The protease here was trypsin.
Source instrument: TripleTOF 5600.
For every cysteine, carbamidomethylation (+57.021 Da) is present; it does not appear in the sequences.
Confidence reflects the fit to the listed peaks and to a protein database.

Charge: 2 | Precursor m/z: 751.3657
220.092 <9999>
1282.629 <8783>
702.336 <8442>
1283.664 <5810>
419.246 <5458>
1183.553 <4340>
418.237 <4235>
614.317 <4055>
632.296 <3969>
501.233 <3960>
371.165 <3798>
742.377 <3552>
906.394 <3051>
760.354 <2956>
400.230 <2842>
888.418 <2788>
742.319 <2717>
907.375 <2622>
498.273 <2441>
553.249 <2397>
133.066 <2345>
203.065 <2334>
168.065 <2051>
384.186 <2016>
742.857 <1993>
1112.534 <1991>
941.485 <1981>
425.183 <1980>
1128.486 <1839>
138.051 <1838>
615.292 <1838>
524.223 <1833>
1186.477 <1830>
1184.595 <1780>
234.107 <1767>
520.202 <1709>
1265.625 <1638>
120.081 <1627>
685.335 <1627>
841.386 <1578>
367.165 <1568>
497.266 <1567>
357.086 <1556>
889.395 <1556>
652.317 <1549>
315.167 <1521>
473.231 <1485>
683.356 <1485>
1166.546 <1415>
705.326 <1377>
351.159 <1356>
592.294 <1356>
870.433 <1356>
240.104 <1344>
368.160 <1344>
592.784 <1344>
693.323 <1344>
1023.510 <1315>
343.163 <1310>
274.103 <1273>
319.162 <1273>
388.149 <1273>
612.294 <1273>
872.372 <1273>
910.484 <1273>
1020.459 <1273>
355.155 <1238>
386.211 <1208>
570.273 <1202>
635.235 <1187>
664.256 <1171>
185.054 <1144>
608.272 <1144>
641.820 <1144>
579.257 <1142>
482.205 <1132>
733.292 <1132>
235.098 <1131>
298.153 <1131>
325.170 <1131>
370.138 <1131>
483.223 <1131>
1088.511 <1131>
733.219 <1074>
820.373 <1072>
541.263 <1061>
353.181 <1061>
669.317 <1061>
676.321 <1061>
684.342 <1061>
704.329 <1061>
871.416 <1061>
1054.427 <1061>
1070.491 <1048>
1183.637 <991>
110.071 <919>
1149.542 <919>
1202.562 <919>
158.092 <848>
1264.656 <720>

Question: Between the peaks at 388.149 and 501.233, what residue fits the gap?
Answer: Difference 113.084, in line with leucine or isoleucine (L/I) (residue mass 113.084).

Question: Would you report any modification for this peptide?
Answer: No modification to report.

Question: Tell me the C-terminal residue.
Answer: That is asparagine (N).

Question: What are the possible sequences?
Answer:
1) DSAGGLLQQAGNAVSN [confident, 99%]

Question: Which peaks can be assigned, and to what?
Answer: 185.054 = b2-H2O | 203.065 = b2 | 220.092 = y2 | 274.103 = b3 | 319.162 = y3 | 370.138 = b5-H2O | 371.165 = internal QAGN | 388.149 = b5 | 483.223 = b6-H2O | 501.233 = b6 | 614.317 = b7 | 632.296 = y7 | 742.377 = b8 | 742.857 = prec-NH3++ | 760.354 = y8 | 870.433 = b9 | 888.418 = y9 | 941.485 = b10 | 1112.534 = b12 | 1166.546 = b13-NH3 | 1183.553 = b13 | 1265.625 = b14-NH3 | 1282.629 = b14